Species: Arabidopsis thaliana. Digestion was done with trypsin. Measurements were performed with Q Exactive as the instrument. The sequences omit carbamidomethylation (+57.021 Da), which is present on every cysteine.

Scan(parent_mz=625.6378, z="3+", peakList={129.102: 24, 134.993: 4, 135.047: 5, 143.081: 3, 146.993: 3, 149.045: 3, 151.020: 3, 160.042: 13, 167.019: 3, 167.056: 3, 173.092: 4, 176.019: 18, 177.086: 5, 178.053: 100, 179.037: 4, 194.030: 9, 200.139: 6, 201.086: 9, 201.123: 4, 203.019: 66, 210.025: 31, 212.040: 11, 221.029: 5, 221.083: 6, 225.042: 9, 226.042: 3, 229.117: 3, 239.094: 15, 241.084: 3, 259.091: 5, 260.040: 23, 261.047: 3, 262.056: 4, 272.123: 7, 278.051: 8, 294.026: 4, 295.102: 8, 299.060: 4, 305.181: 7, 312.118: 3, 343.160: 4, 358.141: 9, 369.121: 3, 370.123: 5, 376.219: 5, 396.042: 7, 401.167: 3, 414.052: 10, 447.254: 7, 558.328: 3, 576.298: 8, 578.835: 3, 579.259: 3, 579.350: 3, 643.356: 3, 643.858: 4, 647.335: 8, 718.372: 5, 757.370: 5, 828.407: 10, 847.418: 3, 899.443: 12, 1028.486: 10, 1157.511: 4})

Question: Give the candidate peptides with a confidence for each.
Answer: {"KLQEEEAAEEAAEAAKSA": 0.99}

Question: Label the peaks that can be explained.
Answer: 177.09 is y2; 305.18 is y3; 376.22 is y4; 447.25 is y5; 576.30 is y6; 647.34 is y7; 718.37 is y8; 757.37 is b6; 828.41 is b7; 847.42 is y9; 899.44 is b8; 1028.49 is b9

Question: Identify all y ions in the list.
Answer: y2, y3, y4, y5, y6, y7, y8 and y9.

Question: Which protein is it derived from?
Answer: Large ribosomal subunit protein uL29c (RPL29, Q9FJP3), residues 156 to 173; the same sequence is also encoded elsewhere (other genes: 1).

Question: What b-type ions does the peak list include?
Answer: b6, b7, b8 and b9.